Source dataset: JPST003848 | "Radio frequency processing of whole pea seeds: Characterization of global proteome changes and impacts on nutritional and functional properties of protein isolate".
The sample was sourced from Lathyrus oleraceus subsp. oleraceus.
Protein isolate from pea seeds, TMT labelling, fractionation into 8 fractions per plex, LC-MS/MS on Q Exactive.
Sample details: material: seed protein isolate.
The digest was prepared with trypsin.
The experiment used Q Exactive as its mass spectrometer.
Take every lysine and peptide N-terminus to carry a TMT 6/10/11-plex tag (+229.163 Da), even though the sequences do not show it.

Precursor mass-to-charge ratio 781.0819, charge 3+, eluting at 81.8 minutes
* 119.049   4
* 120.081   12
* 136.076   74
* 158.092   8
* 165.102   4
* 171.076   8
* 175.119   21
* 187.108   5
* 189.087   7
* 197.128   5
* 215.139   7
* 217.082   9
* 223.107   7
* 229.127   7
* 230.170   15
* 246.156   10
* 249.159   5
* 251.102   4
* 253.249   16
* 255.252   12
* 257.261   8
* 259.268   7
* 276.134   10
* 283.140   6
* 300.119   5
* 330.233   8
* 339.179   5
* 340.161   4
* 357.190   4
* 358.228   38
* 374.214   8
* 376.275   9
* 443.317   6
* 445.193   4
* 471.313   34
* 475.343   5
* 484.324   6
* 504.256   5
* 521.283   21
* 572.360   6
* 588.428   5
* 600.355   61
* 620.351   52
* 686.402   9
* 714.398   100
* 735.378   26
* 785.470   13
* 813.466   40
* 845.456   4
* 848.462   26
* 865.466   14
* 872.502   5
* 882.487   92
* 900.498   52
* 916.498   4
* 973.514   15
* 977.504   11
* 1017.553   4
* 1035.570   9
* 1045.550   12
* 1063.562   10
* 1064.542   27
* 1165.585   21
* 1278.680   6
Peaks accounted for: 175.119 (y1+) | 246.156 (y2+) | 374.214 (y3+) | 521.283 (y4+) | 620.351 (y5+) | 735.378 (y6+) | 848.462 (y7+) | 977.504 (y8+) | 1064.542 (y9+) | 1165.585 (y10+) | 358.228 (b1+) | 471.313 (b2+) | 600.355 (b3+) | 714.398 (b4+) | 813.466 (b5+) | 900.498 (b6+) | 1063.562 (b7+) | 158.092 (y1-NH3+) | 229.127 (y2-NH3+) | 357.190 (y3-NH3+) | 504.256 (y4-NH3+) | 882.487 (b6-H2O+) | 1045.550 (b7-H2O+) | 330.233 (a1+) | 443.317 (a2+) | 572.360 (a3+) | 686.402 (a4+) | 785.470 (a5+) | 872.502 (a6+) | 1035.570 (a7+) | 171.076 (int. TS-H2O) | 187.108 (int. VS) | 189.087 (int. TS) | 197.128 (int. LT-H2O) | 215.139 (int. LT) | 217.082 (int. SE) | 223.107 (int. SY-CO) | 251.102 (int. SY) | 276.134 (int. FQ) | 445.193 (int. SELD) | 120.081 (imm F) | 136.076 (imm Y) | 230.170 (whole tag)
Best match: QLENVSYLTSELDVFQAR (high)
Modified residues: only the fixed ones | Error: +3.2 ppm | Bond coverage: 17 of 17 | Species: Pisum sativum | Residues whose order the peaks leave open: none